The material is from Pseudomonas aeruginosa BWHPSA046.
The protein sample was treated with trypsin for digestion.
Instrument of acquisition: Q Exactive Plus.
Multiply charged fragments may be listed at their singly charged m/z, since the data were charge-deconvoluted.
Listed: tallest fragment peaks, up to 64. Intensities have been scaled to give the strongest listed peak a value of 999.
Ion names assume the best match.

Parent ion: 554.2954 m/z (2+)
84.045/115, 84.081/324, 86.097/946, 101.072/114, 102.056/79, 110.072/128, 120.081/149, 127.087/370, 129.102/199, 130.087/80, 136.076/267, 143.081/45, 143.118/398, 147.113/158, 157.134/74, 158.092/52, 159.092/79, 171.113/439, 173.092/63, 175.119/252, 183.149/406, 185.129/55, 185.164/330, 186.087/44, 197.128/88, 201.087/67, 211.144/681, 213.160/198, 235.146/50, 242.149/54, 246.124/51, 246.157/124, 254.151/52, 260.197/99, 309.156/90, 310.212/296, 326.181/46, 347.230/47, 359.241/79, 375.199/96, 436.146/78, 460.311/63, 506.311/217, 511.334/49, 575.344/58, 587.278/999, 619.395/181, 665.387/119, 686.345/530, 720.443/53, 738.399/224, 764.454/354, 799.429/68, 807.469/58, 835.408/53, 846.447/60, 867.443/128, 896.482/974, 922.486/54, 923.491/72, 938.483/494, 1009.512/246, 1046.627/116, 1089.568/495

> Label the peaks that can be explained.
84.045: imm. Q-NH3
86.097: imm. L/I
101.072: a1
120.081: imm. F
158.092: a2
175.119: y1
186.087: b2
246.157: y2
359.241: y3
506.311: y4
619.395: y5
720.443: y6
807.469: y7

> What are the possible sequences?
QGDSTLFLAR
P(correct): 0.99
Alternative assignments: n/a